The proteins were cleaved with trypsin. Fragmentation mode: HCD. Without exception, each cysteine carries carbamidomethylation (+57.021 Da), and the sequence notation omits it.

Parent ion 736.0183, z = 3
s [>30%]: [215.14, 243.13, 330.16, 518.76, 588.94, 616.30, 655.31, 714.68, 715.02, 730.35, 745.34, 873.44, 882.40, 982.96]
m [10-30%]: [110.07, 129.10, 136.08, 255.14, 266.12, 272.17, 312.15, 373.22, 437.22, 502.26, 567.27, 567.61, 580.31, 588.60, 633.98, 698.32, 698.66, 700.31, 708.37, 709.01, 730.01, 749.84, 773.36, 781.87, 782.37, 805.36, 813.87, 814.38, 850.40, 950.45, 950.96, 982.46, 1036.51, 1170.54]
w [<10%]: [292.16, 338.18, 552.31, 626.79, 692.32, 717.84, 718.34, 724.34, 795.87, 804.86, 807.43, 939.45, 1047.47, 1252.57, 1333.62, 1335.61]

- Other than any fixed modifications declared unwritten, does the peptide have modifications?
  Yes, the peptide carries oxidation on M8.

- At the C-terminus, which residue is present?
  The residue is arginine (R).

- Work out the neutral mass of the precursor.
  Take the m/z, subtract 1.00728, multiply what remains by 3, and you get 2205.033 Da.

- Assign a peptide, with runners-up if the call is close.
  LESIHQVM(+15.99)SEYKENETPR
Match confidence: firm, 99%

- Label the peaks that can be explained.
  110.07 imm. H
136.08 imm. Y
215.14 a2
243.13 b2
255.14 y2-NH3
266.12 internal-HQ
272.17 y2
292.16 internal-YK
312.15 b3-H2O
330.16 b3
338.18 internal-SIH
373.22 y3
437.22 y7 2+
502.26 y4
518.76 y8 2+
580.31 b5
616.30 y5
626.79 y10 2+
655.31 y16 3+
698.32 y17 3+
698.66 y17 3+ iso1
700.31 y11 2+
708.37 b6
714.68 p-CH4SO 3+
715.02 p-CH4SO 3+ iso1
717.84 y12-CH4SO 2+
718.34 y12-CH4SO 2+ iso1
730.01 p-H2O 3+
730.35 p-NH3 3+
745.34 y6
749.84 y12 2+
781.87 y13-CH4SO 2+
782.37 y13-CH4SO 2+ iso1
795.87 b13 2+
804.86 y13-H2O 2+
805.36 y13-NH3 2+
807.43 b7
813.87 y13 2+
814.38 y13 2+ iso1
850.40 y14-CH4SO 2+
873.44 y7
882.40 y14 2+
982.46 y16 2+
982.96 y16 2+ iso1
1036.51 y8
1170.54 b10
1252.57 y10
1333.62 b11
1335.61 y11-CH4SO